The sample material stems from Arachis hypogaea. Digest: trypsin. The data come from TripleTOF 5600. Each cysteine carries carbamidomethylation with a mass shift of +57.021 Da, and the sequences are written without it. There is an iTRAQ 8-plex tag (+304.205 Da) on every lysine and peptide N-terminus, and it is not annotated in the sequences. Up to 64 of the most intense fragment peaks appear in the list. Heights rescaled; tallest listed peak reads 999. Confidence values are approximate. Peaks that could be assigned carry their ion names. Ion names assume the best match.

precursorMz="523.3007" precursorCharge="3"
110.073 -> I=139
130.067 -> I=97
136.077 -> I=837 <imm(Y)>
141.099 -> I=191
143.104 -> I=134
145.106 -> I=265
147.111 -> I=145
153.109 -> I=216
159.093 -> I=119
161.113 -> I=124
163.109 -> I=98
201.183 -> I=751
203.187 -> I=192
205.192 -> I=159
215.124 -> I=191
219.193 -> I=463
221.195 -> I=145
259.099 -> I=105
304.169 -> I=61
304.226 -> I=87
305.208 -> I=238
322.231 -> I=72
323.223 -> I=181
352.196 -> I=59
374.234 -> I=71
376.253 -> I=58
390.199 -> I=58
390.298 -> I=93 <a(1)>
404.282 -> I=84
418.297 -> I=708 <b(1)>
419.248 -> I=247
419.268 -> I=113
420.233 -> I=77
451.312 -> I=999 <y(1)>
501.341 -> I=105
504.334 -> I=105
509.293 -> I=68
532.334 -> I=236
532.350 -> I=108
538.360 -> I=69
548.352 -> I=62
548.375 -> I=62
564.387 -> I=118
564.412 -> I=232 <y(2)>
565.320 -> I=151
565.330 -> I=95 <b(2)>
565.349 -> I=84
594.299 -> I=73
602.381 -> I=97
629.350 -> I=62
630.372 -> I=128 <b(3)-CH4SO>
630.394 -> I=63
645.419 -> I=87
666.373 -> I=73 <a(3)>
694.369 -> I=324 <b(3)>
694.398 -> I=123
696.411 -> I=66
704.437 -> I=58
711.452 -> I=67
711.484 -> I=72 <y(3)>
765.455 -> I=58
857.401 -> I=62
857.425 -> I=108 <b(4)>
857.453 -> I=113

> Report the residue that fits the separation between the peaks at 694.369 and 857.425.
Observed 163.056, residue mass 163.063, matched to tyrosine (Y).

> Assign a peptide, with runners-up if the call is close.
#1 IM(ox)EYFIK (prob. 98%)

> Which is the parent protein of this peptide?
Luminal-binding protein (Ahy_B03g064609, A0A444ZZY1), residues 268 to 274 (shared; other genes: 3).